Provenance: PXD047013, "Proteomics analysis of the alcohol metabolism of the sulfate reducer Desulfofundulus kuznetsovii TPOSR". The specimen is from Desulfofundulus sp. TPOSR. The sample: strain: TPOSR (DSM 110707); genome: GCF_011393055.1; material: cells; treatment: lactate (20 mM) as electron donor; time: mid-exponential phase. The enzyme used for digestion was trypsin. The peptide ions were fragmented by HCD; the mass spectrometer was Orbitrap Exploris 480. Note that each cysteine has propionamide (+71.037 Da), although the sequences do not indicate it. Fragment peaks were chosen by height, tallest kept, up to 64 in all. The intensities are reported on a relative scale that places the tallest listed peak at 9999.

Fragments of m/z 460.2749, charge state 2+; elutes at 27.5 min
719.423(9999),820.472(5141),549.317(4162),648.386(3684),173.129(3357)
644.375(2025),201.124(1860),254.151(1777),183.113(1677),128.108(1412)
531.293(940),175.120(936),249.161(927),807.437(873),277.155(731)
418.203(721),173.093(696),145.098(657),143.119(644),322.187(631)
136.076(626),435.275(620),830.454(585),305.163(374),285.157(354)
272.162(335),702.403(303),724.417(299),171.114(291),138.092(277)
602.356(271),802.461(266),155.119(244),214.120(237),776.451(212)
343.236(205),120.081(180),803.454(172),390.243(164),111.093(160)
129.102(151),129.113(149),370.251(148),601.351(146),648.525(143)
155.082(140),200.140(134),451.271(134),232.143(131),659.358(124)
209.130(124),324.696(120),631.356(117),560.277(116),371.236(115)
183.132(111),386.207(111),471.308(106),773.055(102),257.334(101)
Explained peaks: 175.120 y1 +R, 322.187 y2 +F, 435.275 y3 +I, 549.317 y4 +N, 648.386 y5 +V, 324.696 y5²⁺, 719.423 y6 +A, 820.472 y7 +T, 201.124 b2 +VT, 272.162 b3 +A, 305.163 y2-NH3, 631.356 y5-NH3, 702.403 y6-NH3, 802.461 y7-H2O, 183.113 b2-H2O, 254.151 b3-H2O, 173.129 a2, 451.271 p-H2O²⁺, 143.119 int. AV-CO, 145.098 int. TA-CO, 155.082 int. TA-H2O, 171.114 int. AV, 173.093 int. TA, 214.120 int. VN, 285.157 int. AVN, 386.207 int. TAVN, 120.081 Imm-F, 129.113 Imm-R
First choice: VTAVNIFR
Chance of being right: 0.99
Mods: none; Calculated mass: 918.5287 Da; Precursor mass error: +7.1 ppm; Cleavages seen: 7 of 7; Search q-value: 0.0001; Protein match: Cell fate regulator YaaT, PSP1 superfamily (Controls sporulation, competence, biofilm development) (SAMN02745219_02108, A0A1M6HUS9); Residues whose order the peaks leave open: none
Looks chimeric with: IYLLGEGR (2+, m/z 460.77): 232.143 y2, 277.155 b2, 390.243 b3, 531.293 y5, 644.375 y6, 807.437 y7